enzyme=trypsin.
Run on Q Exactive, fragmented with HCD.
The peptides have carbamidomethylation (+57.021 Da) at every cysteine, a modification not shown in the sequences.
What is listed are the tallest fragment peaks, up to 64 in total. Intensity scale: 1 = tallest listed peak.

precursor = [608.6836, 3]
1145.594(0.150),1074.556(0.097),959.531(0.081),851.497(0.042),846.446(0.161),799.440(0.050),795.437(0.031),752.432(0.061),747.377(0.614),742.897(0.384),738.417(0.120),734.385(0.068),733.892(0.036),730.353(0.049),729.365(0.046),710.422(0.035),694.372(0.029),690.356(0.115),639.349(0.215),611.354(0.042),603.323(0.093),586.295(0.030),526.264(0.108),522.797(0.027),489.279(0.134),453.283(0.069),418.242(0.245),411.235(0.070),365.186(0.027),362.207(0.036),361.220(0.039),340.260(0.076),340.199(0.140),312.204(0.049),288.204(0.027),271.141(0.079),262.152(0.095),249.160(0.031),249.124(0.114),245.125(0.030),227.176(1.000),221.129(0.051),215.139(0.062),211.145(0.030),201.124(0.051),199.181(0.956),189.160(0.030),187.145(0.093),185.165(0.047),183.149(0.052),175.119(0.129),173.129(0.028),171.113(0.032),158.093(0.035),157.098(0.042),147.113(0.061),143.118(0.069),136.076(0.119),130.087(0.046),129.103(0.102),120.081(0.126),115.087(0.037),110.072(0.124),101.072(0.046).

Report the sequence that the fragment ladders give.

The neutral mass of the precursor (m/z 608.6836, 3+) is 1823.029 Da.

y-ion ladder, read starting at the C-terminus, from H2O plus a proton (19.018):
y1 175.119: +156.101 = R
y2 262.152: +87.033 = S
y3 361.220: +99.068 = V
y4 418.242: +57.022 = G
y5 489.279: +71.037 = A
y6 603.323: +114.044 = N
y7 690.356: +87.033 = S
y8 747.377: +57.021 = G
y9 846.446: +99.069 = V
y10 959.531: +113.085 = L/I
y11 1074.556: +115.025 = D
y12 1145.594: +71.038 = A
MH+ - last y ion: 678.44 = a gap (residues unknown)

We read the b series from the N-terminus, starting from a proton (1.007):
b2 227.176: +226.169 = maybe L/I + L/I
b3 340.260: +113.084 = L/I

Given the precursor mass, the b ion at 340.260 and the y ion at 1145.594 break bonds that are 339.19 apart: a gap (residues unknown)

That gives [gap 226.169]L[gap 339.19]ADLVGSNAGVSR; these steps do not settle the rest. L is written for L/I.

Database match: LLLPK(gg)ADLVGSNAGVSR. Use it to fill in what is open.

- LL: calculated 226.168, observed 226.169
- PK(gg): calculated 339.191, observed 339.19
Whole peptide: calculated 1823.026 Da, measured 1823.029.

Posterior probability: 0.99
Labelled peaks: 227.176 is b2, 199.181 is a2, 747.377 is y8, 742.897 is y14 2+, 418.242 is y4, 639.349 is int(PK(gg)ADL), 846.446 is y9, 1145.594 is y12, 340.199 is int(PK(gg)), 489.279 is y5, 175.119 is y1, 738.417 is int(PK(gg)ADLV), 690.356 is y7, 526.264 is int(PK(gg)AD), 129.103 is int(VG-CO), 1074.556 is y11, 262.152 is y2, 603.323 is y6, 959.531 is y10, 340.260 is b3, 411.235 is int(PK(gg)A), 453.283 is int(LPK(gg)), 734.385 is y14-NH3 2+, 183.149 is int(LP-CO), 799.440 is y15 2+, 730.353 is y8-NH3, 312.204 is int(PK(gg)-CO), 729.365 is y8-H2O, 157.098 is int(VG), 361.220 is y3, 733.892 is y14-H2O 2+, 158.093 is y1-NH3, 586.295 is y6-NH3, 245.125 is y2-NH3, 211.145 is int(LP), 694.372 is y13 2+, 365.186 is y8-H2O 2+